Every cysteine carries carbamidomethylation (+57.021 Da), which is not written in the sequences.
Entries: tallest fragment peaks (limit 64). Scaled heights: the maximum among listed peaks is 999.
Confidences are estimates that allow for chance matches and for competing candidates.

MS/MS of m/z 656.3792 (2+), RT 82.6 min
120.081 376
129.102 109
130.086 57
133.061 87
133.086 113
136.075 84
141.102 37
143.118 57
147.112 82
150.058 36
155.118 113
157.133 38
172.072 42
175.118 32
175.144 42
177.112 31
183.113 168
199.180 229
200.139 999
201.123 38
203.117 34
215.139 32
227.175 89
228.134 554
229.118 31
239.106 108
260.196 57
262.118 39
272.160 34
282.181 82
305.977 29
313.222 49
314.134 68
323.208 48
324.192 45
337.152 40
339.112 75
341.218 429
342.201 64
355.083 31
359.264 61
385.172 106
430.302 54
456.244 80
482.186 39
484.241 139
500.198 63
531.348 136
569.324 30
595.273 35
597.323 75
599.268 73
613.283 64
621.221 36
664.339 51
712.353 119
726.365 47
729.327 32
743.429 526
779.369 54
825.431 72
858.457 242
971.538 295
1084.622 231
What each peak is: 147.112 y1; 260.196 y2; 359.264 y3; 430.302 y4; 531.348 y5; 743.429 y7; 858.457 y8; 971.538 y9; 1084.622 y10; 228.134 b2; 341.218 b3; 569.324 b5; 129.102 y1-H2O; 130.086 y1-NH3; 323.208 b3-H2O; 324.192 b3-NH3; 200.139 a2; 313.222 a3; 199.180 int LL-CO; 201.123 int LD-CO; 227.175 int LL; 229.118 int LD; 272.160 int TAV; 314.134 int PDT; 342.201 int LLD; 385.172 int PDTA; 484.241 int PDTAV; 597.323 int PDTAVL
Candidate: NLLLDPDTAVLK
How sure: 0.99
Formula: C59H102N14O19; Calculated mass: 1310.7446 Da; Error: -0.5 ppm; Taxon: Homo sapiens; Neutral mass: 1310.744 Da; Cleavage: one end was not made by the enzyme; Stretches of unproven order: N1-L2, P6-D7

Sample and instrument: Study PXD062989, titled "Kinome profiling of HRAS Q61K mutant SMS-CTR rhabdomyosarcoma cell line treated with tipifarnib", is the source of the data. Sample source (organism): Homo sapiens. Protein digestion was performed with trypsin. Fragmentation: HCD; instrument: Q Exactive HF.